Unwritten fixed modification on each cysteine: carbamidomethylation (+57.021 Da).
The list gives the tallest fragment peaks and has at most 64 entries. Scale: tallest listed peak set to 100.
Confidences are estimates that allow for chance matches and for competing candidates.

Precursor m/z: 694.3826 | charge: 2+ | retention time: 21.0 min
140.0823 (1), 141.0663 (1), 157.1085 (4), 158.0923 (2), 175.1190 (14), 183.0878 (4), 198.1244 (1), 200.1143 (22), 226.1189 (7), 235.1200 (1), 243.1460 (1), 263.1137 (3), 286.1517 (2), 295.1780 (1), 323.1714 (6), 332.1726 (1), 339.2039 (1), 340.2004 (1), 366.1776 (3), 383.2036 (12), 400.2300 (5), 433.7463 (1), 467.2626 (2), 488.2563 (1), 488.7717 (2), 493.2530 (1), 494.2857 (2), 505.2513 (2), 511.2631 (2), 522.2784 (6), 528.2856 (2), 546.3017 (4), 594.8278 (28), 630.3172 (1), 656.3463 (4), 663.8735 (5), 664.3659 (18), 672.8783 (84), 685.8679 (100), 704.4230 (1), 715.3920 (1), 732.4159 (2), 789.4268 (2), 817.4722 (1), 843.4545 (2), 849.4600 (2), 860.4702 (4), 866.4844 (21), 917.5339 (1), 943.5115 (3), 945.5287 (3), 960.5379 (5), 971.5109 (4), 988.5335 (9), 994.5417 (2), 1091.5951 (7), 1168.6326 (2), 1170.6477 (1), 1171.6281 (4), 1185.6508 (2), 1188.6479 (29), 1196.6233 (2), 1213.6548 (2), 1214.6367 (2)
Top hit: [Carbamyl]-RPPQPIQQPQR (99%)
Calculated monoisotopic mass: 1386.7480 Da | Error: +1.9 ppm | Matched intensity: 69% | Backbone bonds with an ion: 8 of 10 | Source protein: Disintegrin and metalloproteinase domain-containing protein 10 (ADAM10, O14672) | Position in protein: 724-734 | Organism: Homo sapiens | Observed mass: 1386.751 Da | Order taken from the database: P5-I6, P9-Q10
Assignments:
140.0823 1 none
141.0663 1 none
157.1085 4 y1-H2O
158.0923 2 y1-NH3
175.1190 14 y1
183.0878 4 none
198.1244 1 internal-PQ-CO
200.1143 22 b1
226.1189 7 internal-PQ
235.1200 1 none
243.1460 1 none
263.1137 3 none
286.1517 2 y2-NH3
295.1780 1 none
323.1714 6 internal-PPQ
332.1726 1 none
339.2039 1 internal-QPI
340.2004 1 none
366.1776 3 none
383.2036 12 y3-NH3
400.2300 5 y3
433.7463 1 y7²⁺
467.2626 2 internal-QPIQ
488.2563 1 none
488.7717 2 none
493.2530 1 none
494.2857 2 a4
505.2513 2 b4-NH3
511.2631 2 y4-NH3
522.2784 6 b4
528.2856 2 y4
546.3017 4 y9²⁺
594.8278 28 y10²⁺
630.3172 1 none
656.3463 4 y5
663.8735 5 none
664.3659 18 none
672.8783 84 none
685.8679 100 precursor-NH3²⁺
704.4230 1 a6
715.3920 1 b6-NH3
732.4159 2 b6
789.4268 2 none
817.4722 1 none
843.4545 2 b7-NH3
849.4600 2 y7-NH3
860.4702 4 b7
866.4844 21 y7
917.5339 1 none
943.5115 3 none
945.5287 3 none
960.5379 5 a8
971.5109 4 b8-NH3
988.5335 9 b8
994.5417 2 y8
1091.5951 7 y9
1168.6326 2 none
1170.6477 1 none
1171.6281 4 y10-NH3
1185.6508 2 a10
1188.6479 29 y10
1196.6233 2 b10-NH3
1213.6548 2 b10
1214.6367 2 none

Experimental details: Origin (species): Homo sapiens. Proteolysis was carried out with trypsin. Fragmentation | HCD.